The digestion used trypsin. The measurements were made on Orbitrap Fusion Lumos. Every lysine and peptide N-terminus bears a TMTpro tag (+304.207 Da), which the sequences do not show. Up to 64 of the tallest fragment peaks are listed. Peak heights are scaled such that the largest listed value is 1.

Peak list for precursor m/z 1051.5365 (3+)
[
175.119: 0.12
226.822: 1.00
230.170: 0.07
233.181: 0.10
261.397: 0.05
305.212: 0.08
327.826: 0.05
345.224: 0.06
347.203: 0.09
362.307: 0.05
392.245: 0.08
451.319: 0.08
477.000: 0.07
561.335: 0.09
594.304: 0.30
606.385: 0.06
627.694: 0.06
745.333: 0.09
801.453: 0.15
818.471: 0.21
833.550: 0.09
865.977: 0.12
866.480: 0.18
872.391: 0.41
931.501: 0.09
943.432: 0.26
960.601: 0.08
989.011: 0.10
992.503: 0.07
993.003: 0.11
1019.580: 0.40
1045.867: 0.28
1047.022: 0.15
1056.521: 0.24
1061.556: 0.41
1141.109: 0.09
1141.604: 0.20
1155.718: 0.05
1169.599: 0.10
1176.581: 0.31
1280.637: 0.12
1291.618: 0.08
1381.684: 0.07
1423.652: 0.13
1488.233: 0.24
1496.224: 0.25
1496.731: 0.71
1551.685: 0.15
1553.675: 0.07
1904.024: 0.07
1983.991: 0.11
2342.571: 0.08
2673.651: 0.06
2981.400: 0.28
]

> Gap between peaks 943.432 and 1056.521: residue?
The match is leucine or isoleucine (L/I): gap 113.089, residue mass 113.084.

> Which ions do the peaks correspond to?
  175.119 y1 +R
  347.203 y3 +AT
  561.335 y5 +TL
  818.471 y8 +GSL
  1061.556 y10 +NE
  1176.581 y11 +D
  1291.618 y12 +D
  1551.685 y14 +EM
  1983.991 y15 +K
  992.503 y15(2+)
  1141.109 y18(2+) +AII
  392.245 b1 +S
  594.304 b3 +SD
  872.391 b5 +YD
  943.432 b6 +A
  1056.521 b7 +I
  1169.599 b8 +I
  801.453 b9(2+) +K
  865.977 b10(2+) +E
  931.501 b11(2+) +M
  989.011 b12(2+) +D
  1141.604 a8
  1045.867 parent-NH3(3+)
  305.212 whole tag
  866.480 b10(2+) isotope
  993.003 y15(2+) isotope

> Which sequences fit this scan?
#1 SSDYDAIIKEMDDNEGSLTLATR: 0.99

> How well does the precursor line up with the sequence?
With a calculated m/z of 1051.5353, the error comes to +1.2 ppm.